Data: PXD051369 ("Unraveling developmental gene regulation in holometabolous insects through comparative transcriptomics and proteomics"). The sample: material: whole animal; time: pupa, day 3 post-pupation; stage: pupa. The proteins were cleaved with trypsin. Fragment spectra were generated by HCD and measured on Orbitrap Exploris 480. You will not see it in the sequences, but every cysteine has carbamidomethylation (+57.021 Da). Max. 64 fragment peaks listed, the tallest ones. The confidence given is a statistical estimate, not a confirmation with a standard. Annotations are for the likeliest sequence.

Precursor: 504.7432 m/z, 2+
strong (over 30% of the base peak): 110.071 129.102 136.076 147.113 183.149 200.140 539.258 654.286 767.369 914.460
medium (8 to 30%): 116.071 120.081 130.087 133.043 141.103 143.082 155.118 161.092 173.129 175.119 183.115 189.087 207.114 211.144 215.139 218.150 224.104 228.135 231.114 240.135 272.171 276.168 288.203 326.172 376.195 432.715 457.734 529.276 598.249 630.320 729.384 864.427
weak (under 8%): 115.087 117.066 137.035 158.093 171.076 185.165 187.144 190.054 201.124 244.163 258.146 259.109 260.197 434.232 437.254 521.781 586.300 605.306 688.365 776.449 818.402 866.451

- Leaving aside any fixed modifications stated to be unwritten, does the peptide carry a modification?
  The answer is no.

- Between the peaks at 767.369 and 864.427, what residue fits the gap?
  Gap 97.058: proline (P), residue mass 97.053.

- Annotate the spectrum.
  175.12 is y1 +R, 376.20 is y4 +SGG, 539.26 is y5 +Y, 654.29 is y6 +D, 767.37 is y7 +I, 864.43 is y8 +P, 432.72 is y8 2+, 158.09 is y1-NH3, 224.10 is b3-H2O, 117.07 is a2, 326.17 is int(PID), 136.08 is imm. Y

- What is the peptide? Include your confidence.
  1. GSPIDYSGGR, probability 0.99

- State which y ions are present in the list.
  y1, y4, y5, y6, y7 and y8.

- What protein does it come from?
  Protein disulfide-isomerase (PDI, Q9GPH2), residues 108 to 117.

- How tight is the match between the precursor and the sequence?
  With a calculated m/z of 504.7409, the error comes to +4.6 ppm.

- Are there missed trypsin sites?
  No missed sites.